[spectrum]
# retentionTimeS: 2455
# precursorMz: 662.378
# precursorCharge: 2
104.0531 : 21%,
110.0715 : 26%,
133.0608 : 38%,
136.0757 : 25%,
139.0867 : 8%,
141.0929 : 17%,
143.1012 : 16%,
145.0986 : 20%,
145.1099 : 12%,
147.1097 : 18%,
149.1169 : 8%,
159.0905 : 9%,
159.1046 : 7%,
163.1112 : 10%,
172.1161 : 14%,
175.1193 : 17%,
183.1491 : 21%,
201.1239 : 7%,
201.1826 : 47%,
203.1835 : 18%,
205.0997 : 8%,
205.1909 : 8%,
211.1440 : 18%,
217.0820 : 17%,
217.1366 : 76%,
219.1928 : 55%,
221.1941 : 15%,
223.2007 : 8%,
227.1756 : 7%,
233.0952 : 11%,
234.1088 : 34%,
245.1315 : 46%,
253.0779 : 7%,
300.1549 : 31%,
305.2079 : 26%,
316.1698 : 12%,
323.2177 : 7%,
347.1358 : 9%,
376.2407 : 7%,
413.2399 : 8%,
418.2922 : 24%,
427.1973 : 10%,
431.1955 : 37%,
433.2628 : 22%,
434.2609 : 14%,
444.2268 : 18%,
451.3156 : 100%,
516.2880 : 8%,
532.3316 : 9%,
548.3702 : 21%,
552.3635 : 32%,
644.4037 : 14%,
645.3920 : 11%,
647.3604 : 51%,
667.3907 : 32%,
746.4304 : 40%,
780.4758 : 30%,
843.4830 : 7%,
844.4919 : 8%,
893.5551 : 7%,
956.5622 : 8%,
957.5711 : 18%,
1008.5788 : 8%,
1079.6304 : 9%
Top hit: MLADIIDTK(itraq8) (secure, 99%)
Molecular formula: C51[13C]7H102N13[15N]O18S | Calculated mass: 1322.7422 Da | Intensity explained: 34% | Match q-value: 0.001 | Protein: VWFA domain-containing protein (C7M84_015310, A0A423SR26) | Residues: 370-378 | Organism: Penaeus vannamei | Residues whose order the peaks leave open: M1-L2
Ions assigned: imm M (104.0531), a2 (217.1366), b2 (245.1315), internal LAD (300.1549), b3 (316.1698), internal LADI (413.2399), b4 (431.1955), y1 (451.3156), y2 (552.3635), y3 (667.3907), y4 (780.4758), y5 (893.5551), y6 (1008.5788), y7 (1079.6304)

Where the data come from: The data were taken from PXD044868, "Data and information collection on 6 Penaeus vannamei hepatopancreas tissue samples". Derived from Penaeus vannamei. Experimental condition: material: hepatopancreas; treatment: white spot syndrome virus infection; time: 12 h post infection. Protein digestion was performed with trypsin. The instrument in this experiment was Q Exactive HF.